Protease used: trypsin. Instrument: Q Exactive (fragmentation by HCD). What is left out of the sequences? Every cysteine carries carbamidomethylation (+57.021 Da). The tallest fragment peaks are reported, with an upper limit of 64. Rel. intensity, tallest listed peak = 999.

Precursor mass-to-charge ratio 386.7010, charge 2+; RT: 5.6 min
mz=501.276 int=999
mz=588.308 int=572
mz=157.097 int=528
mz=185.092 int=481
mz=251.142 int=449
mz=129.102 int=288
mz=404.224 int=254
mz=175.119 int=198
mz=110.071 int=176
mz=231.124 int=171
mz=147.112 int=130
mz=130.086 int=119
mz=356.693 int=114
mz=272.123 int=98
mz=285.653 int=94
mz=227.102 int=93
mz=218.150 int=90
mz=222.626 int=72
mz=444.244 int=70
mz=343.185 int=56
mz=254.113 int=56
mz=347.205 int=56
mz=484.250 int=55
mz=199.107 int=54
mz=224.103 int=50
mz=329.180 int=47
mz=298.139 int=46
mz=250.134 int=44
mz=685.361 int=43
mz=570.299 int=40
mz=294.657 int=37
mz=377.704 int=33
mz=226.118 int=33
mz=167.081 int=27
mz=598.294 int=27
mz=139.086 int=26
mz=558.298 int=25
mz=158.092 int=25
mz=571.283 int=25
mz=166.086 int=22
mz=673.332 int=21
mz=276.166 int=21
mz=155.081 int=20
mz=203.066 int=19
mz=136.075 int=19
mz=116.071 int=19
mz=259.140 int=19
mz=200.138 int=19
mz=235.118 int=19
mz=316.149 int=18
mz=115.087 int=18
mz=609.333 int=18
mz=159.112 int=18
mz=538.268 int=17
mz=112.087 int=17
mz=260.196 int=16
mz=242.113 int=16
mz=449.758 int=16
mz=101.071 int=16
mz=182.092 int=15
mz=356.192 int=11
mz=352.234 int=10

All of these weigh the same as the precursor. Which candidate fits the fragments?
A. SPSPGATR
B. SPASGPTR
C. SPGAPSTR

(A)
Tally of matched b and y ions: 12 for A, 9 for B and 9 for C.

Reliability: 0.99
Matched peaks:
y1 175.119
y2 276.166
y3 347.205
y4 404.224
y5 501.276
y5^2 251.142
y6 588.308
y6^2 294.657
y7 685.361
y7^2 343.185
b2 185.092
b3 272.123
y1-17 158.092
y2-17 259.140
y5-17 484.250
y6-18 570.299
y6-17 571.283
y6-18^2 285.653
b2-18 167.081
b3-18 254.113
a2 157.097
int. PG 155.081
int. SPG-18 224.103
int. PGA 226.118
int. SPG 242.113
immonium R-17 112.087